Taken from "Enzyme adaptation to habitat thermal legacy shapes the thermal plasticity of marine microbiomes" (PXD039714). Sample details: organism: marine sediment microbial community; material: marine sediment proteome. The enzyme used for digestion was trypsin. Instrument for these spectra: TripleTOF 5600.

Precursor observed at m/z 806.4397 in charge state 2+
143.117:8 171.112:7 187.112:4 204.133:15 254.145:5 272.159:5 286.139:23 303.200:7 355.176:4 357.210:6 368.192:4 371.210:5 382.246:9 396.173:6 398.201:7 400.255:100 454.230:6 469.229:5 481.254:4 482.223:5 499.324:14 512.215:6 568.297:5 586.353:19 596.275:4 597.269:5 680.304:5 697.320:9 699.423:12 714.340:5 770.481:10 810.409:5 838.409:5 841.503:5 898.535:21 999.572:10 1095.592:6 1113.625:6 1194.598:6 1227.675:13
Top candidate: GLDVNNTGAAISVPVGK
Chance of being right: 0.99
Runners-up: none close
PTMs: none; Elemental formula: C69H118N20O24; Calculated monoisotopic mass: 1610.8628 Da; Matched intensity: 74%; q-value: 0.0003; Precursor neutral mass: 1610.865 Da
What each peak is:
mz,ion
143.117,a2
171.112,b2
204.133,y2
272.159,int(AIS)
286.139,b3
303.200,y3
382.246,y4-H2O
400.255,y4
482.223,b5-NH3
499.324,y5
586.353,y6
596.275,b6-NH3
697.320,b7-NH3
714.340,b7
770.481,y8
841.503,y9
898.535,y10
999.572,y11
1113.625,y12
1194.598,b13-H2O
1227.675,y13